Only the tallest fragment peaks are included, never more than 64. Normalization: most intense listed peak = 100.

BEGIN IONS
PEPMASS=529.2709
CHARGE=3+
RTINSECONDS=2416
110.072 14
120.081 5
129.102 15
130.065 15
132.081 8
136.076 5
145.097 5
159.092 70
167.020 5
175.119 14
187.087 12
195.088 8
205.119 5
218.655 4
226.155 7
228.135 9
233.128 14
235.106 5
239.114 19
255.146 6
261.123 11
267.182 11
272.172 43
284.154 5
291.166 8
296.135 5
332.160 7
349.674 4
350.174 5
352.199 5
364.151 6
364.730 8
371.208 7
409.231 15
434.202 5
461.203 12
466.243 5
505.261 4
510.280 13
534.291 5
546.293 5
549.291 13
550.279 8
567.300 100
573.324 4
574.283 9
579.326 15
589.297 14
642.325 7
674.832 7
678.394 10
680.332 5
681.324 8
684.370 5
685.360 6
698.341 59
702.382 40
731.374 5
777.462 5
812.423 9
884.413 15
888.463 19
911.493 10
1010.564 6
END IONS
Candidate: KPYAELWMGTHPR (0.99)
Mods: none | Chemical formula: C73H108N20O18S | Theoretical neutral mass: 1584.7871 Da | Matched intensity: 72% | Species: Homo sapiens | Order taken from the database: K1-P2, Y3-E5
Identified fragments:
567.300	y(5)
159.092	imm. W
698.341	y(6)
272.172	y(2)
702.382	b(6)
888.463	b(7)
239.114	internal TH
409.231	y(3)
884.413	y(7)
175.119	y(1)
110.072	imm. H
589.297	b(5)
233.128	internal PY-CO
549.291	y(5)-H2O
510.280	y(4)
461.203	internal PYAE
261.123	internal PY
574.283	internal PYAEL
550.279	y(5)-NH3
332.160	internal PYA
226.155	b(2)
371.208	b(3)-H2O
685.360	b(6)-NH3
364.151	internal YAE
255.146	y(2)-NH3
235.106	internal YA
434.202	y(7)-NH3 2+
205.119	y(3) 2+
296.135	internal GTH
684.370	b(6)-H2O
136.076	imm. Y
680.332	y(6)-H2O
284.154	y(5) 2+
349.674	y(6) 2+

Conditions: The sample was prepared from Homo sapiens. MS2 fragmentation method: HCD.